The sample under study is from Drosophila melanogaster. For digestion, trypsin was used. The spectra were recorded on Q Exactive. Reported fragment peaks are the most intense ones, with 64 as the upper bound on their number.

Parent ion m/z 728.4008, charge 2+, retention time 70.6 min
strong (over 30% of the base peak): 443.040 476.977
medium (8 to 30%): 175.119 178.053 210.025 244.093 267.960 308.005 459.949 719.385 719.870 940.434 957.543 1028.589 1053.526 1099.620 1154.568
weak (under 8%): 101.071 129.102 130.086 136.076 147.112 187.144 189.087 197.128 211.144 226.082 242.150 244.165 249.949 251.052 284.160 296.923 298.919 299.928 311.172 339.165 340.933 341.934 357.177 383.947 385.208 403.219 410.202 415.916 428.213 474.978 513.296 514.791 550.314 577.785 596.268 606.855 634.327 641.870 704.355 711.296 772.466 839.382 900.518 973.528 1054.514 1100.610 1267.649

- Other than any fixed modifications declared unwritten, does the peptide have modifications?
  No, none.

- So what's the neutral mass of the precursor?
  1454.787 Da = 2 × (m/z − 1.00728).

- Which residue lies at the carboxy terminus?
  Arginine (R).

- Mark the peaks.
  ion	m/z
y10	1099.620
y9	1028.589
y8	957.543
b2	244.093
y1	175.119
b3	357.177
b2-H2O	226.082
y10^2+	550.314
y7	900.518
b3-H2O	339.165
y11^2+	606.855
imm Q	101.071
b4-H2O	410.202
y9^2+	514.791
b4	428.213
y6	772.466

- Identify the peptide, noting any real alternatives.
  ENIAAGQNELLKR (99%)

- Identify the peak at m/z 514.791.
  m/z: 514.791 | Ion: y9^2+ | Description: the last 9 residues (AGQNELLKR), charge 2+

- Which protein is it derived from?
  Fructose-bisphosphate aldolase (Ald1, P07764), residues 318 to 330; the same sequence is also encoded elsewhere (other genes: 3).

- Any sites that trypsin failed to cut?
  1 skipped, after K12.

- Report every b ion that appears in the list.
  b2, b3 and b4.